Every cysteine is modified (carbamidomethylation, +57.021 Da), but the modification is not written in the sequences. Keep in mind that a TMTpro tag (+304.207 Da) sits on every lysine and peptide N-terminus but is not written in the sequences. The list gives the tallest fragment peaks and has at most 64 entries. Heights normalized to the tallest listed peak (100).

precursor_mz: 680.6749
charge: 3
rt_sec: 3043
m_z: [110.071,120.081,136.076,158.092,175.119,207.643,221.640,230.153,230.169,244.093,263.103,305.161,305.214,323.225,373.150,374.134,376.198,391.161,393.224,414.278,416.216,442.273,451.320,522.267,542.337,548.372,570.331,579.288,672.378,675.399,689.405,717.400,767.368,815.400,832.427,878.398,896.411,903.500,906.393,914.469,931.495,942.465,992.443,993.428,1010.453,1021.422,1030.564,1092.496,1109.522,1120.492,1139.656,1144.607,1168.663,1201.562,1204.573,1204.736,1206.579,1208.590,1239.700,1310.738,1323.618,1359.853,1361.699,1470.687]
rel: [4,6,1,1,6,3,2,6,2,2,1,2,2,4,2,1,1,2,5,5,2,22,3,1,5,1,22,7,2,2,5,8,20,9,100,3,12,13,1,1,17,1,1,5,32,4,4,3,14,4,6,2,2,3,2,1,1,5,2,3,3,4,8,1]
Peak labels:
  175.119 y1
  393.224 y3
  522.267 y4
  579.288 y5
  767.368 y7
  896.411 y8
  1010.453 y9
  1109.522 y10
  1208.590 y11
  1323.618 y12
  1470.687 y13
  442.273 b1
  221.640 b1²⁺
  570.331 b2
  717.400 b3
  832.427 b4
  931.495 b5
  1030.564 b6
  1144.607 b7
  158.092 y1-NH3
  305.161 y2-NH3
  376.198 y3-NH3
  878.398 y8-H2O
  992.443 y9-H2O
  993.428 y9-NH3
  1092.496 y10-NH3
  815.400 b4-NH3
  914.469 b5-NH3
  414.278 a1
  542.337 a2
  689.405 a3
  903.500 a5
  244.093 internal-NE
  263.103 internal-FD
  391.161 internal-QFD
  110.071 Imm-H
  120.081 Imm-F
  305.214 tag ion
Matches:
#1 HQFDVVNESTGEAFR - high
Mass error: -0.2 ppm
Matched intensity: 83%
Bonds covered: 12 of 14
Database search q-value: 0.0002
From protein: GTPase activating Rap/RanGAP domain-like 3 (Garnl3, A0A8I5ZUD1)
Position in protein: 778-792
Protein's organism: Rattus norvegicus

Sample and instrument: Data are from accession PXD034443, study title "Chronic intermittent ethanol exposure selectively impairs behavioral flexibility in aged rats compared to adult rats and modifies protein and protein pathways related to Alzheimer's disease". Sample organism: Rattus norvegicus. Cleavage enzyme: trypsin. Instrument of acquisition: Q Exactive HF.